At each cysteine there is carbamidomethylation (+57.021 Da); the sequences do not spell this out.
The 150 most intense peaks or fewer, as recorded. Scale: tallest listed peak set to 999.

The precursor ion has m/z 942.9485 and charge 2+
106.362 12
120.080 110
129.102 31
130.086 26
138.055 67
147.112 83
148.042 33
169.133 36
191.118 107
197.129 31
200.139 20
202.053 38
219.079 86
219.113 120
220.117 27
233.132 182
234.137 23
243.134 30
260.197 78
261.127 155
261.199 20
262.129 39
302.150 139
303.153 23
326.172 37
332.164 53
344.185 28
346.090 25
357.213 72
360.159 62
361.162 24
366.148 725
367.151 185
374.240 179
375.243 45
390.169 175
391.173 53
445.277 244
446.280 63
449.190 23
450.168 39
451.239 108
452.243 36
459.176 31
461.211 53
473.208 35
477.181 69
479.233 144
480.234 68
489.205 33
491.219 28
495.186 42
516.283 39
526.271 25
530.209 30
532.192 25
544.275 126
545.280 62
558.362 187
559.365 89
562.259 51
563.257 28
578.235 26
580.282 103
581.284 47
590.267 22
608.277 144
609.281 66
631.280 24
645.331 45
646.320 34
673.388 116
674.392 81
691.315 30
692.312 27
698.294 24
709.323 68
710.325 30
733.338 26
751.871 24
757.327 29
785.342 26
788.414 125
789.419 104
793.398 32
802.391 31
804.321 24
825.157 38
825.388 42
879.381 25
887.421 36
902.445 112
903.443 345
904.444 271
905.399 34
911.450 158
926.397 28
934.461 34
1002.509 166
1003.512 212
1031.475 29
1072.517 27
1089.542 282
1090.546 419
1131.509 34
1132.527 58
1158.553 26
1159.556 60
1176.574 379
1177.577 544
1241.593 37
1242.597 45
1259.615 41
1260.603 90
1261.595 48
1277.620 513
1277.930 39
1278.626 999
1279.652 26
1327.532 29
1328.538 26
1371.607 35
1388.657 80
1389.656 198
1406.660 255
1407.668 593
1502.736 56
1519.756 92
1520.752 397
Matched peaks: 120.080 -> Imm-F, 129.102 -> y1-H2O, 130.086 -> y1-NH3, 147.112 -> y1, 191.118 -> a2, 219.079 -> int(AM[+15.9949]), 219.113 -> b2, 220.117 -> b2 13C, 233.132 -> int(M[+15.9949]L-CO), 234.137 -> int(M[+15.9949]L-CO) 13C, 243.134 -> int(LE), 260.197 -> y2, 261.127 -> int(M[+15.9949]L), 261.199 -> y2 13C, 262.129 -> int(M[+15.9949]L) 13C, 302.150 -> b3-CH4SO, 303.153 -> b3-CH4SO 13C, 332.164 -> int(AM[+15.9949]L), 346.090 -> int(DDD), 357.213 -> y3-NH3, 366.148 -> b3, 367.151 -> b3 13C, 374.240 -> y3, 375.243 -> y3 13C, 390.169 -> int(M[+15.9949]LE), 391.173 -> int(M[+15.9949]LE) 13C, 445.277 -> y4, 446.280 -> y4 13C, 451.239 -> a4, 452.243 -> a4 13C, 479.233 -> b4, 480.234 -> b4 13C, 491.219 -> int(M[+15.9949]LET), 544.275 -> b5-CH4SO, 545.280 -> b5-CH4SO 13C, 558.362 -> y5, 559.365 -> y5 13C, 580.282 -> y11-NH3²⁺, 590.267 -> b5-H2O, 608.277 -> b5, 609.281 -> b5 13C, 673.388 -> y6, 674.392 -> y6 13C, 691.315 -> b6-H2O, 692.312 -> b6-H2O 13C, 709.323 -> b6, 710.325 -> b6 13C, 751.871 -> y14-NH3²⁺, 788.414 -> y7, 789.419 -> y7 13C, 825.388 -> y15-NH3²⁺, 903.443 -> y8, 904.444 -> y8 13C, 1002.509 -> y9, 1072.517 -> y10-NH3, 1089.542 -> y10, 1158.553 -> y11-H2O, 1159.556 -> y11-NH3, 1176.574 -> y11, 1177.577 -> y11 13C, 1259.615 -> y12-H2O, 1260.603 -> y12-NH3, 1277.620 -> y12, 1327.532 -> b12, 1328.538 -> b12 13C, 1388.657 -> y13-H2O, 1406.660 -> y13, 1519.756 -> y14
ID: FAM[+15.9949]LETSSVDDDLANLK
How sure: secure
PTMs: oxidation on M3 | Theoretical neutral mass: 1883.8823 Da | Precursor mass error: +0.1 ppm | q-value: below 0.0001 | Source protein: Membrane-associated protein VIPP1, chloroplastic (VIPP1, Q03943) | Organism: Pisum sativum | Precursor neutral mass: 1883.882 Da | Order taken from the database: F1-A2

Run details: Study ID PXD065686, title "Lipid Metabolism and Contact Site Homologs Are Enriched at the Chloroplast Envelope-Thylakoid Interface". Organism(s): Lathyrus oleraceus. Sample details: material: chloroplast membrane fraction; extract: sucrose gradient membrane fraction, in-gel tryptic digest. Enzyme: trypsin. Instrument for these spectra: Orbitrap Eclipse.